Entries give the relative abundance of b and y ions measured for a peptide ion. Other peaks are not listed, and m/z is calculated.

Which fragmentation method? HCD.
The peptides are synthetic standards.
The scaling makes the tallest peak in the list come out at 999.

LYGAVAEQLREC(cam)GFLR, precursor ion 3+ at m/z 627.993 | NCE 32
- 175.119=40 y1
- 277.155=60 b2
- 334.176=60 b3
- 405.213=20 b4
- 589.809=30 y9++
- 652.324=20 y5
- 654.330=40 y10++
- 689.848=180 y11++
- 739.383=170 y12++
- 774.901=80 y13++
- 781.366=10 y6
- 803.412=999 y14++
- 884.944=230 y15++

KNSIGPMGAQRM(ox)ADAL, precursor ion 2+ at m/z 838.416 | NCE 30
- 243.145=363 b2
- 330.177=363 b3
- 443.261=454 b4
- 500.283=272 b5
- 692.340=182 y6
- 728.376=272 b7
- 737.350=999 b14++
- 772.869=363 b15++
- 820.398=363 y7
- 948.457=272 y9
- 1176.550=363 y11
- 1233.571=726 y12
- 1433.688=272 y14

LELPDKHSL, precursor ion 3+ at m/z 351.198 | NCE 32
- 110.071=270 immonium H
- 132.102=130 y1
- 219.134=220 y2
- 243.134=330 b2
- 348.687=999 y6++
- 356.193=669 y3
- 405.229=50 y7++
- 460.745=30 b8++
- 484.288=310 y4
- 599.315=320 y5
- 696.367=669 y6